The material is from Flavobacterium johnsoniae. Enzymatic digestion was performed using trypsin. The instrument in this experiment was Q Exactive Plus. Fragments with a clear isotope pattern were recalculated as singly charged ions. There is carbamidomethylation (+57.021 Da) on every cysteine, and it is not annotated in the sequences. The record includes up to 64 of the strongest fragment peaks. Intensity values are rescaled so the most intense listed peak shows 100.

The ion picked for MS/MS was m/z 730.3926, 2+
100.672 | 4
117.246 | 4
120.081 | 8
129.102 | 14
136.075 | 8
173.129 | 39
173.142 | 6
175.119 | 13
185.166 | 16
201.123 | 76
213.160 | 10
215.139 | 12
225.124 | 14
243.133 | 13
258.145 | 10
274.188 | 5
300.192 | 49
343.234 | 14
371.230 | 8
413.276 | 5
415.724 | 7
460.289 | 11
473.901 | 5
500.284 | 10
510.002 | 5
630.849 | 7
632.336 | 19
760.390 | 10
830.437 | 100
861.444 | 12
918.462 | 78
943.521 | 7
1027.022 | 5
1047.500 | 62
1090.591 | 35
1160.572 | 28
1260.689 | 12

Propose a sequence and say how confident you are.
SLVIEGTQGDATLR
Estimated probability: 99%

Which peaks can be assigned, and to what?
173.129 = a2, 175.119 = y1, 185.166 = int LV-CO, 201.123 = b2, 213.160 = int LV, 215.139 = int TL, 225.124 = int IE-H2O, 243.133 = int IE, 300.192 = b3, 413.276 = b4, 460.289 = y4, 632.336 = y6, 760.390 = y7, 861.444 = y8, 918.462 = y9, 1047.500 = y10

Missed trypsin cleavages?
There are none.

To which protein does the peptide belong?
Candidate alpha glycosidase Glycoside hydrolase family 13 (Fjoh_1398, A5FK35), residues 423 to 436.

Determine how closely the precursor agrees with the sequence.
m/z (calc) = 730.3912; error = +1.9 ppm.